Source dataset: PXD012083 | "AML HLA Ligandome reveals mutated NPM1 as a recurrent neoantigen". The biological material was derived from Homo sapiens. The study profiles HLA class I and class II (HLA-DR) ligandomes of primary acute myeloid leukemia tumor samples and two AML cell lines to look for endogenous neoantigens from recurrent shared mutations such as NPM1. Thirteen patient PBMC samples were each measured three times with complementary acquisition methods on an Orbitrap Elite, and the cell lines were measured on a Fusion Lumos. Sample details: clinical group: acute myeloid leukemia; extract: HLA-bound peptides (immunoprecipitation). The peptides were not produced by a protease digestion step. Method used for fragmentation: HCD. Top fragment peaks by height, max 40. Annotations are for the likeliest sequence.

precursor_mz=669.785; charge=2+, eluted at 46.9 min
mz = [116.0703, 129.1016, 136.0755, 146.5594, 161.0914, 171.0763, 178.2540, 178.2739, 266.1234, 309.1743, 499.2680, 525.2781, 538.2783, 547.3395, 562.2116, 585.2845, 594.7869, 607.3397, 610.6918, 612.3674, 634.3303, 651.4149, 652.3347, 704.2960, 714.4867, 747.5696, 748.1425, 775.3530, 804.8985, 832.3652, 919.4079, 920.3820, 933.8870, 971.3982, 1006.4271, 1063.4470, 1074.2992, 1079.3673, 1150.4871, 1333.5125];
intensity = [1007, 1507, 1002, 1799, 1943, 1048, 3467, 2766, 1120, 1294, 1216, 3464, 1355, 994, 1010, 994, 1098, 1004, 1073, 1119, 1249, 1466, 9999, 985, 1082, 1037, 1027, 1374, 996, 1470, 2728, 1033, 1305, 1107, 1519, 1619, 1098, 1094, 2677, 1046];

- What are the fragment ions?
  y6 (704.2960) | y7 +A (775.3530) | y8 +G (832.3652) | y9 +S (919.4079) | y10 +S (1006.4271) | y11 +G (1063.4470) | y12 +S (1150.4871) | y1-H2O (129.1016) | b2-H2O (171.0763) | a2 (161.0914) | immonium Y (136.0755)

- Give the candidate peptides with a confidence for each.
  {"STSGSSGACGFSYK": 0.99}

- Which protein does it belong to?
  Melanoma-associated antigen D2 (MAGED2, Q9UNF1), residues 593 to 606.

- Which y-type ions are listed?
  y6, y7, y8, y9, y10, y11 and y12.